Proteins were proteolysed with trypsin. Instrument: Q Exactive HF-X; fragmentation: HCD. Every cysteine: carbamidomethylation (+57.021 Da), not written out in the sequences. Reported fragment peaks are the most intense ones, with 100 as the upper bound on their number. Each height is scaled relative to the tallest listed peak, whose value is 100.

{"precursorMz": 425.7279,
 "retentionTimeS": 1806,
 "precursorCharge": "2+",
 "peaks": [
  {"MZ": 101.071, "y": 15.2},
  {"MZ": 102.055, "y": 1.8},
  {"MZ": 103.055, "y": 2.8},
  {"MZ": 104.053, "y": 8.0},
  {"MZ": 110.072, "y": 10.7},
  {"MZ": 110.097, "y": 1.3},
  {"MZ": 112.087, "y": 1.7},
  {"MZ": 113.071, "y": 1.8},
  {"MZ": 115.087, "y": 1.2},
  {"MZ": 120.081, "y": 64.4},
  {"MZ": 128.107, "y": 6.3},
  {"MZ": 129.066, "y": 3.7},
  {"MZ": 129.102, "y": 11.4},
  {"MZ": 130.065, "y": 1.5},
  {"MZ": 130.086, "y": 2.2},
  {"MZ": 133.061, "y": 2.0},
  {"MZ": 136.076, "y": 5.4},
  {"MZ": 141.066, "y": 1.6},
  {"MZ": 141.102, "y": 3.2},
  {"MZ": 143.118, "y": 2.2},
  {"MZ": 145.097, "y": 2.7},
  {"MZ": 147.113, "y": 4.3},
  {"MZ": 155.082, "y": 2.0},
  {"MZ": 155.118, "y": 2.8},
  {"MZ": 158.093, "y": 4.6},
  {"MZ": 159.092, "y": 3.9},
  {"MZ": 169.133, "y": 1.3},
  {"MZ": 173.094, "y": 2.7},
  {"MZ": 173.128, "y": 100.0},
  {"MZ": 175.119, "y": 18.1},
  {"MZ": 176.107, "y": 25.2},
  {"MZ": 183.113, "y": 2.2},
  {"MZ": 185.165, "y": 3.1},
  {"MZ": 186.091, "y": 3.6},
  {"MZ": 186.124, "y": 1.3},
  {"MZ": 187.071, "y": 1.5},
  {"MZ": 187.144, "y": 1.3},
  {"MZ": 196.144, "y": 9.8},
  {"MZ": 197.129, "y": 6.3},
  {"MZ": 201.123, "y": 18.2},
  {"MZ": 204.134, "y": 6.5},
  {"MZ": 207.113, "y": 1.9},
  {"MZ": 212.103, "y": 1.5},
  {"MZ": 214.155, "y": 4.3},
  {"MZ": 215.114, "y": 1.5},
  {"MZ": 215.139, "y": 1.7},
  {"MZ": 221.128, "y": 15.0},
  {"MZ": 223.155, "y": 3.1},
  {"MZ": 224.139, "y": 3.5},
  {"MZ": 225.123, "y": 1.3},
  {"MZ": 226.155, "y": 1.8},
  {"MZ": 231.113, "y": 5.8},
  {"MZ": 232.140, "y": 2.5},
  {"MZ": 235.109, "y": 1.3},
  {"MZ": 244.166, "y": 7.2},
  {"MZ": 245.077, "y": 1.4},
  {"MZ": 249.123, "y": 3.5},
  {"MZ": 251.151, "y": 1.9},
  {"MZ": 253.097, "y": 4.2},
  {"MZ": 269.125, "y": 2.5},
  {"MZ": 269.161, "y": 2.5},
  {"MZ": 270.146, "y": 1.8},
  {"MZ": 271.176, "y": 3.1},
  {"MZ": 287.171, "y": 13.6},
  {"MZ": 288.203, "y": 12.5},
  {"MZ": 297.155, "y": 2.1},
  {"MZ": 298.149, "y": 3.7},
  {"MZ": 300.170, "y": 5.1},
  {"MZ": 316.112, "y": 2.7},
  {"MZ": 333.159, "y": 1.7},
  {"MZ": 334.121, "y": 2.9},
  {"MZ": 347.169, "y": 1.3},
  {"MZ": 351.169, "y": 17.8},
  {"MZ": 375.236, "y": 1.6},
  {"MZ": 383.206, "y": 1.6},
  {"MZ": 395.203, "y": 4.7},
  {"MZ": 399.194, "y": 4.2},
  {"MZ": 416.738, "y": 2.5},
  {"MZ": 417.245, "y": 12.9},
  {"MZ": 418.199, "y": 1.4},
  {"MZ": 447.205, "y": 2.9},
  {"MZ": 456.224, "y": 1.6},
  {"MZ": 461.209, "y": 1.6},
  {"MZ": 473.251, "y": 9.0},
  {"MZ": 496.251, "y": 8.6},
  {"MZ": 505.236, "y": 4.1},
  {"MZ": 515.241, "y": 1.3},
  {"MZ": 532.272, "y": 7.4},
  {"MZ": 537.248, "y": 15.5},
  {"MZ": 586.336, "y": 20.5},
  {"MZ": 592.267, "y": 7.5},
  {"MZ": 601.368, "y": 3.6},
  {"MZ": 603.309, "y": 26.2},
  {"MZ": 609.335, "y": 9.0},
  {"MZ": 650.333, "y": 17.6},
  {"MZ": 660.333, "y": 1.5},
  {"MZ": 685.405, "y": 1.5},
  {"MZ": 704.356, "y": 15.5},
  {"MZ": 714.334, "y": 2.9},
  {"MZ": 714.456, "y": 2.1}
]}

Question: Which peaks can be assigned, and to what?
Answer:
y1+ +K 147.113
y2+ +G 204.134
y3+ +M(ox) 351.169
y4+ +W 537.248
y4++ 269.125
y5+ +I 650.333
b2+ +TV 201.123
y1-H2O+ 129.102
y1-NH3+ 130.086
y2-H2O+ 186.124
y3-CH4SO+ 287.171
y3-H2O+ 333.159
y4-CH4SO+ 473.251
y5-CH4SO+ 586.336
y6-CH4SO+ 685.405
b2-H2O+ 183.113
a2+ 173.128
IWM(ox) internal 447.205
imm M 104.053
imm W 159.092

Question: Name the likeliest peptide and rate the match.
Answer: TVIWM(ox)GK
Reliability: 99%

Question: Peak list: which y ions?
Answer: y1, y2, y3, y4 and y5.

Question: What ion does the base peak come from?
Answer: The peak at m/z 173.128 is the ion a2+, which here means the first 2 residues (TV), charge 1+, minus CO.